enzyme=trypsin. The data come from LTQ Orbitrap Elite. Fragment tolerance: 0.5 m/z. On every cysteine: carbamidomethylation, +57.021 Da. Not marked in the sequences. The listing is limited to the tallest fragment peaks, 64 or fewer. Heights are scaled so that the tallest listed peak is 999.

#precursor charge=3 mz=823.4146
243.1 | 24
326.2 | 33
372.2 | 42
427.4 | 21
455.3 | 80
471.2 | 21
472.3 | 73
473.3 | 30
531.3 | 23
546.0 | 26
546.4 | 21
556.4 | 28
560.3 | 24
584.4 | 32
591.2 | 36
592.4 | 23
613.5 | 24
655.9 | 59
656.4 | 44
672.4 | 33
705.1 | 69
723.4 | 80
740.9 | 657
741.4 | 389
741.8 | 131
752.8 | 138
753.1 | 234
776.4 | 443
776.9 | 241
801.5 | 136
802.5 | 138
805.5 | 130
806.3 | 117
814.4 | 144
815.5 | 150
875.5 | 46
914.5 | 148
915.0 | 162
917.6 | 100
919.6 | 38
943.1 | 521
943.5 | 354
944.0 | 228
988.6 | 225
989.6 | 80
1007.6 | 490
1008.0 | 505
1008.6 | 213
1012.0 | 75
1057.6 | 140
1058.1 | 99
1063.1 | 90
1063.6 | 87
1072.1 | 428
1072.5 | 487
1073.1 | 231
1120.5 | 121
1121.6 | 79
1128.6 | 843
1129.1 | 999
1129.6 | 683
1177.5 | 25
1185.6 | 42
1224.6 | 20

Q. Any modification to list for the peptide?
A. No, nothing to report.

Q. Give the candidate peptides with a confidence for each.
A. VLLEEGYIAGIEDDEVGGHPSLR [confident, 99%]

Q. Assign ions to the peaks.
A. 326.2 b3; 455.3 b4; 472.3 y4; 473.3 y4 isotope; 584.4 b5; 655.9 y12++; 723.4 y7; 740.9 y14++; 753.1 y21+++; 776.4 y15++; 805.5 y8-NH3; 914.5 y17++; 917.6 b8; 943.1 y18++; 988.6 b9; 989.6 b9 isotope; 1007.6 y19++; 1063.1 y20-H2O++; 1072.1 y20++; 1128.6 y21++

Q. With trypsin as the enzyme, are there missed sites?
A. None present.

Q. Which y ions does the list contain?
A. y4, y7, y12, y14, y15, y17, y18, y19, y20 and y21.